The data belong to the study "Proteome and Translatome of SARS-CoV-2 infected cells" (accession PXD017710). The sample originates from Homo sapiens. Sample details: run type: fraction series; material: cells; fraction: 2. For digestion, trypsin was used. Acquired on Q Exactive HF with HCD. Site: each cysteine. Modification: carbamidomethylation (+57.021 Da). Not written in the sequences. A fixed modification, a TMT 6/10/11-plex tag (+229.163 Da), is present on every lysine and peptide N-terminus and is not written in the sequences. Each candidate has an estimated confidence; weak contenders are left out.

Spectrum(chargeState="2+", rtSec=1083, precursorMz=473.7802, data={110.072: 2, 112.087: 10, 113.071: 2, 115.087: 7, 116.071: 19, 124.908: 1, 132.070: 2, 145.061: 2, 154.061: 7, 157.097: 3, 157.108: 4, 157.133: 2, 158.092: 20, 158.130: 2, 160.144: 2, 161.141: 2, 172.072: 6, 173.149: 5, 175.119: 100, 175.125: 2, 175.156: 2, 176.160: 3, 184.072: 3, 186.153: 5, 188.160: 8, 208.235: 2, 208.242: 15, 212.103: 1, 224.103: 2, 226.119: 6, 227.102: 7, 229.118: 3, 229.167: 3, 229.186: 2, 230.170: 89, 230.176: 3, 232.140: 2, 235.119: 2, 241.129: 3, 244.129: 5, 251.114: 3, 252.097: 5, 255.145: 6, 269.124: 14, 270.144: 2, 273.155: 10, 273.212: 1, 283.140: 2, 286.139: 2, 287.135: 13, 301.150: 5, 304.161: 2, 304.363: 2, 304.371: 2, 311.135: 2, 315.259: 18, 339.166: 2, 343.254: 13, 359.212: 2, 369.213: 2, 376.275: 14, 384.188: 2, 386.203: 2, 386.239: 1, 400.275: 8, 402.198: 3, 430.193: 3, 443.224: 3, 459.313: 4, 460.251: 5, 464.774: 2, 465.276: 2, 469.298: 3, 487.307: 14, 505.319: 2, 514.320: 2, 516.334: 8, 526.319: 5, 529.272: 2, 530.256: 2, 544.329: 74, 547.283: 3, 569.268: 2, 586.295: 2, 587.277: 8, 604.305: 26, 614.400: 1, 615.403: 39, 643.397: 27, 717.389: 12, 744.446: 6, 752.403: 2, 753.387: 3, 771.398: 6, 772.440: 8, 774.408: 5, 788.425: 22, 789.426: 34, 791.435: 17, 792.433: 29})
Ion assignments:
175.119,y1 +R
304.161,y2 +E
460.251,y4 +GV
547.283,y5 +S
604.305,y6 +G
343.254,b1 +I
400.275,b2 +G
487.307,b3 +S
544.329,b4 +G
643.397,b5 +V
772.440,b6 +E
157.108,y1-18
158.092,y1-17
287.135,y2-17
386.203,y3-17
443.224,y4-17
529.272,y5-18
530.256,y5-17
586.295,y6-18
587.277,y6-17
469.298,b3-18
526.319,b4-18
315.259,a1
459.313,a3
516.334,a4
615.403,a5
744.446,a6
464.774,precursor-18^2
145.061,GS internal
157.097,GV internal
226.119,SGV-18 internal
229.118,VE internal
244.129,SGV internal
286.139,GVE internal
301.150,GSGV internal
112.087,imm(R-17)
230.170,whole tag
465.276,precursor-18^2 M+1
Call: IGSGVER
Probability: 99%
Modifications: only the fixed ones
Chemical formula: C37[13C]4H72N11[15N]O13
Calculated mass: 945.5446 Da
Precursor error: +1.3 ppm
Share of listed intensity explained: 62%
Bond coverage: 6 of 6
Source protein: Heterogeneous nuclear ribonucleoprotein M (HNRNPM, P52272)
Species: Homo sapiens